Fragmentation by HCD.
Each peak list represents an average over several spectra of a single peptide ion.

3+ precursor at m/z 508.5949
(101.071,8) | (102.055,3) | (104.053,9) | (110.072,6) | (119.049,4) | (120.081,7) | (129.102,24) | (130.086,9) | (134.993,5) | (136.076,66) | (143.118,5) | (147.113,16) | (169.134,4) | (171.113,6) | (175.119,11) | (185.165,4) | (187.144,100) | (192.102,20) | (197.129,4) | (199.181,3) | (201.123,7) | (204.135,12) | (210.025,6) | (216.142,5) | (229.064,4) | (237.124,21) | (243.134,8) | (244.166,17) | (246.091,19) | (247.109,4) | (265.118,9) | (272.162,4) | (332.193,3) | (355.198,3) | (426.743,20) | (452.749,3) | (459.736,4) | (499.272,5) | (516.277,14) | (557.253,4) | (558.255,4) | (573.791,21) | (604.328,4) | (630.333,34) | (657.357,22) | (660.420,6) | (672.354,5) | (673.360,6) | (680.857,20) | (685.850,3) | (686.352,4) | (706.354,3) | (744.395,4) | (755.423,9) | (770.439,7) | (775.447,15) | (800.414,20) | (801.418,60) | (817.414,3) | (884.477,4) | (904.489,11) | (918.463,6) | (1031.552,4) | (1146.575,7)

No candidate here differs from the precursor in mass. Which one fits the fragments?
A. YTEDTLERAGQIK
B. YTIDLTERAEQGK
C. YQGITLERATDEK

Pick B, YTIDLTERAEQGK.

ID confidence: high
Ion assignments: y1 (147.113), y2 (204.135), y3 (332.193), y7 (817.414), y8 (918.463), y8++ (459.736), y9 (1031.552), y9++ (516.277), y10 (1146.575), y10++ (573.791), y11++ (630.333), y12++ (680.857), b2 (265.118), y1-H2O (129.102), y1-NH3 (130.086), b2-H2O (247.109), a2 (237.124), imm. Q (101.071), imm. E (102.055), imm. Y (136.076)